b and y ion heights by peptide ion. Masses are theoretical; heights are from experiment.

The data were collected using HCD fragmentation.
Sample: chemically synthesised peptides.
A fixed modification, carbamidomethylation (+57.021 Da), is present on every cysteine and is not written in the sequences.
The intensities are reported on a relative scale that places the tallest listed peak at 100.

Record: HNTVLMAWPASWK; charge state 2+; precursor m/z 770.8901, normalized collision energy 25
147.11 14 y1
252.11 100 b2
333.19 22 y2
353.16 22 b3
420.22 20 y3
452.23 33 b4
491.26 17 y4
565.31 32 b5
588.31 91 y5
696.35 24 b6
767.39 39 b7
774.39 40 y6
845.43 37 y7
953.47 62 b8
976.47 52 y8
1050.52 4 b9
1089.56 63 y9
1121.56 6 b10
1188.62 31 y10
1208.59 11 b11
1289.67 75 y11
1403.71 35 y12

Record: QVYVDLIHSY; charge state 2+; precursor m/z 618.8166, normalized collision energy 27
182.08 15 y1
228.13 25 b2
269.11 5 y2
391.20 7 b3
406.17 47 y3
505.25 16 y8++
519.26 32 y4
528.28 5 b9++
632.34 23 y5
747.37 100 y6
846.44 47 y7
1009.50 80 y8

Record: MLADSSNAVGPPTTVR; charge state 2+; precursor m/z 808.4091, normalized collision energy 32
175.12 7 y1
245.13 20 b2
274.19 2 y2
316.17 7 b3
375.24 3 y3
431.20 7 b4
476.28 1 y4
518.23 2 b5
573.34 4 y5
605.26 1 b6
670.39 39 y6
719.30 2 b7
727.41 100 y7
790.34 7 b8
826.48 37 y8
889.41 2 b9
897.52 17 y9
946.43 1 b10
1011.56 13 y10
1098.59 12 y11
1185.62 13 y12
1300.65 12 y13
1371.69 12 y14
1484.77 1 y15

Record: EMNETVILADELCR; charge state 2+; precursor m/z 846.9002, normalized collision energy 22
175.12 6 y1
261.09 4 b2
335.15 11 y2
375.13 5 b3
448.23 6 y3
504.18 10 b4
577.28 10 y4
605.22 14 b5
659.84 1 y11++
692.30 39 y5
704.29 24 b6
716.86 7 y12++
763.34 77 y6
782.38 2 y13++
817.38 23 b7
876.42 83 y7
930.46 18 b8
989.51 100 y8
1001.50 10 b9
1088.58 29 y9
1116.52 3 b10
1189.62 22 y10
1245.57 2 b11
1318.67 5 y11
1358.65 2 b12
1432.71 4 y12
1518.68 1 b13